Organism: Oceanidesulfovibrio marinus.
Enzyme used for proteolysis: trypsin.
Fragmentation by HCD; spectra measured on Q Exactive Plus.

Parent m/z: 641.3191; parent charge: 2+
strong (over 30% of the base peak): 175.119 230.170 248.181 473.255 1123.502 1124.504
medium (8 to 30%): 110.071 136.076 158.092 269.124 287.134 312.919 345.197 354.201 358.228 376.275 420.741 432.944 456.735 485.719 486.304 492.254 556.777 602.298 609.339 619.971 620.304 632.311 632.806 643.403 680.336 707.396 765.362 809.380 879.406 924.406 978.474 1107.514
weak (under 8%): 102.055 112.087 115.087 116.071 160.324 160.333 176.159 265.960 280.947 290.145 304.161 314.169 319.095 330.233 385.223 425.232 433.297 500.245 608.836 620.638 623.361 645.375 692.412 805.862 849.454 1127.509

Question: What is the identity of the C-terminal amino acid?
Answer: Arginine, i.e. R.

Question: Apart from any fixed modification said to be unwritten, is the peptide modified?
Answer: Yep: a TMT 6/10/11-plex tag on the N-terminus.

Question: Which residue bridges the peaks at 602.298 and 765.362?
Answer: Spacing 163.064 -> tyrosine (Y), residue mass 163.063.

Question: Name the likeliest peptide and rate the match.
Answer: [TMT6plex]-QDEYNVER [99%]

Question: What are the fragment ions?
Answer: imm(E) = 102.055, imm(R-NH3) = 112.087, imm(Y) = 136.076, y1-NH3 = 158.092, y1 = 175.119, tag ion = 230.170, y2-NH3 = 287.134, y2 = 304.161, a1 = 330.233, b1 = 358.228, y3-H2O = 385.223, b2 = 473.255, y4-NH3 = 500.245, b3 = 602.298, precursor-H2O++ = 632.311, precursor-NH3++ = 632.806, y5 = 680.336, b4 = 765.362, y6 = 809.380, b5 = 879.406, y7 = 924.406, b6 = 978.474, b7 = 1107.514

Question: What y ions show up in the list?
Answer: y1, y2, y5, y6 and y7.